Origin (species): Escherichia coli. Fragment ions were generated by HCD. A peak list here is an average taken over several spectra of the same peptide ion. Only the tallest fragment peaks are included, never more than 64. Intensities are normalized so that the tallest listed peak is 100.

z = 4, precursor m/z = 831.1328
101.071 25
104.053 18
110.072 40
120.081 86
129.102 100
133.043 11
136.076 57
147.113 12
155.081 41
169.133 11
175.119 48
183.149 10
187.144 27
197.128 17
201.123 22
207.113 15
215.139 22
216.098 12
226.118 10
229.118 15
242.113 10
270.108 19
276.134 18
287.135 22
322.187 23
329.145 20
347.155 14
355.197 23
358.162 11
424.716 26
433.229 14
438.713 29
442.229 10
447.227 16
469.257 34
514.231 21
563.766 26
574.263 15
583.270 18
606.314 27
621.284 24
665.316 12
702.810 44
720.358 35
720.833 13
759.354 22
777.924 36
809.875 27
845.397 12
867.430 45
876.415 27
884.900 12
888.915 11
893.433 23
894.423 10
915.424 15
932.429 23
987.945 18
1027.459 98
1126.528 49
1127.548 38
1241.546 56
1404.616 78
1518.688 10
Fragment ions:
101.071 → Q immonium
104.053 → M immonium
110.072 → H immonium
120.081 → F immonium
133.043 → C(cam) immonium
136.076 → Y immonium
175.119 → y_1
187.144 → internal TI-CO
197.128 → internal TI-H2O
215.139 → internal TI
216.098 → internal QS
270.108 → b_2-H2O
276.134 → internal FQ
322.187 → y_2
347.155 → internal SSAT
438.713 → b_8-H2O²⁺
469.257 → y_3
514.231 → y_7²⁺
563.766 → y_8²⁺
583.270 → b_11-H2O²⁺
606.314 → y_4
621.284 → y_9²⁺
702.810 → y_10²⁺
720.358 → y_5
720.833 → b_13-H2O²⁺
759.354 → y_11²⁺
809.875 → y_12²⁺
845.397 → y_13²⁺
867.430 → y_6
876.415 → b_8-H2O
888.915 → y_14²⁺
894.423 → b_8
932.429 → y_15²⁺
987.945 → y_16-NH3²⁺
1027.459 → y_7
1126.528 → y_8
1127.548 → y_8+i
1241.546 → y_9
1404.616 → y_10
Sequences that fit:
- KD[+43.9898]LELGGHMASFQSSATIYDVC[+57.0215]FNHFFR	99%
Explained intensity: 71% | Protein's organism: Escherichia coli | Order not fixed by the main ion series: K1-H8, M9-Q13